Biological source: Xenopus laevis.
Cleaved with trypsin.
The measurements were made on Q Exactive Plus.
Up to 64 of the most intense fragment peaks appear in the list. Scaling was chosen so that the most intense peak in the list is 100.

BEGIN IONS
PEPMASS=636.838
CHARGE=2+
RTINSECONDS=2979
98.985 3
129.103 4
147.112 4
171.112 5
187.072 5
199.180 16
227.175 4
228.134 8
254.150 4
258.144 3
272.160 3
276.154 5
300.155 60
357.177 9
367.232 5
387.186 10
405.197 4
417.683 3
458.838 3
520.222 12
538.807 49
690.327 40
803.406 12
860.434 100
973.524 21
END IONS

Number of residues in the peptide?
Length: 12 residues.

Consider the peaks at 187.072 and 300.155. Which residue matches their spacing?
Spacing 113.083 -> leucine or isoleucine (L/I), residue mass 113.084.

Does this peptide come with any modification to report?
The answer is no.

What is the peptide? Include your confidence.
ADLIGLGLDEEK (0.99)

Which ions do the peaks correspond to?
y1 at 147.112 | y2 at 276.154 | y3 at 405.197 | y4 at 520.222 | y6 at 690.327 | y7 at 803.406 | y8 at 860.434 | y9 at 973.524 | b2 at 187.072 | b3 at 300.155 | y1-H2O at 129.103 | y2-H2O at 258.144 | y3-H2O at 387.186 | a3 at 272.160 | internal IG at 171.112 | internal LI-CO at 199.180 | internal LI at 227.175 | internal GLG at 228.134

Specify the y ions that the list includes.
y1, y2, y3, y4, y6, y7, y8 and y9.